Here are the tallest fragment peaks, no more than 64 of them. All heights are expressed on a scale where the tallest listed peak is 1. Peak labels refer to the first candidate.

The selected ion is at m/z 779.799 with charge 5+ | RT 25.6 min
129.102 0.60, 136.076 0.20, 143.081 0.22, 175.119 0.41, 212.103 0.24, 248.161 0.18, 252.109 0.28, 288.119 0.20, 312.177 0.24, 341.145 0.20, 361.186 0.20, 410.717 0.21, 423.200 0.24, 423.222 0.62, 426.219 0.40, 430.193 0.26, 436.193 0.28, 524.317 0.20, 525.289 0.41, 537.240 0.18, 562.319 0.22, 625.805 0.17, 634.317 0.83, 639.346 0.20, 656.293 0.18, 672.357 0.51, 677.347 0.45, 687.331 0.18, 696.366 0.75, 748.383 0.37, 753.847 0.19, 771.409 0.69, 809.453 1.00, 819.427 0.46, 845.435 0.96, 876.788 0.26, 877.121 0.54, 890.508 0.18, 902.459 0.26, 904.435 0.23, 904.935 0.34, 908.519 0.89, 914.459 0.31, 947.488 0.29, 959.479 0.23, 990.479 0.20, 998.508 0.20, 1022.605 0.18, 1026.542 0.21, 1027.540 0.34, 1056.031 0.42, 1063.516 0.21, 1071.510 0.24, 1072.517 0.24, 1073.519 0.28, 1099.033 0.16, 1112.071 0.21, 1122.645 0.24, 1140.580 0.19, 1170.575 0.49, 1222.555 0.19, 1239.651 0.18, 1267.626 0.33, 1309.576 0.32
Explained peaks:
y2 +TK	248.161
y5 +TNV	562.319
y6 +D	677.347
y7 +A	748.383
y8 +P	845.435
y8²⁺	423.222
y9 +G	902.459
y10 +G	959.479
y11 +N	1073.519
y12 +P	1170.575
y13 +P	1267.626
y13²⁺	634.317
y21²⁺	1072.517
b6	524.317
b7 +D	639.346
b8 +G	696.366
b9 +I	809.453
b10 +V	908.519
b12 +IT	1122.645
b20²⁺	998.508
b23²⁺ +GGI	1112.071
b26³⁺ +KYN	876.788
y1-H2O	129.102
y13-NH3²⁺	625.805
y21-H2O²⁺	1063.516
b10-H2O	890.508
int NP	212.103
int HN	252.109
int ADT	288.119
int GPAD	341.145
int TPSH	423.200
int DTNV	430.193
int PSHN	436.193
imm Y	136.076
b26³⁺ 13C	877.121
Assignment: KGGPLADGIVITPSHNPPEDGGIKYNPPNGGPADTNVTK [99%]
Modified residues: none
Molecular formula: C170H268N48O57
Protein match: Phosphoglucomutase (pgm, P36938)
Residues: 133-171
Species: Escherichia coli
Precursor neutral mass: 3893.959 Da

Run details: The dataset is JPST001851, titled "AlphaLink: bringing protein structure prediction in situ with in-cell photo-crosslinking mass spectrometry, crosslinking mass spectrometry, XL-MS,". The sample comes from Escherichia coli. Sample conditions: run type: fraction series; strain: K12; material: cells; treatment: photo-leucine labelling and in-cell UV crosslinking; dose: 0.75 mM photo-leucine; time: 22 h growth; medium: M9 minimal medium with 0.2% glucose; extract: membrane fraction, crosslinked peptides enriched by SCX and SEC; fraction: SCX20_SEC6. enzyme=trypsin. The instrument used was Orbitrap Fusion Lumos.